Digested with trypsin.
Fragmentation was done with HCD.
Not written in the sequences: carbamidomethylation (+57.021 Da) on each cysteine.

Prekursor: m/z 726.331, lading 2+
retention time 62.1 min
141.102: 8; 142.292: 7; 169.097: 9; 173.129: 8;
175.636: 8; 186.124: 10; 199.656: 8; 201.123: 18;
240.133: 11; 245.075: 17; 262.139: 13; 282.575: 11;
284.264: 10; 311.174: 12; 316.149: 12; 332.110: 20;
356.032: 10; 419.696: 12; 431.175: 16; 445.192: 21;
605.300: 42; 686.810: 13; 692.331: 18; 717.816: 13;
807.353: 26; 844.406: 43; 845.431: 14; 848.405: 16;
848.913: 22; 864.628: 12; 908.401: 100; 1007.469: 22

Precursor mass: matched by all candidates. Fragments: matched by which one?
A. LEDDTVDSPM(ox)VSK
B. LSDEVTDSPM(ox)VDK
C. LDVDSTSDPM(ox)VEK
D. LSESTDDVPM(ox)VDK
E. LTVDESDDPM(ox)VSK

Selected: B, LSDEVTDSPM(ox)VDK.

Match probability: 99%
Fragment annotation: y2 at 262.139; y5 at 605.300; y6 at 692.331; y7 at 807.353; y8 at 908.401; y9 at 1007.469; b2 at 201.123; b3 at 316.149; b4 at 445.192; y8-CH4SO at 844.406; a2 at 173.129; prec-NH3^2+ at 717.816; internal DE at 245.075; internal SDE at 332.110; internal SDEV at 431.175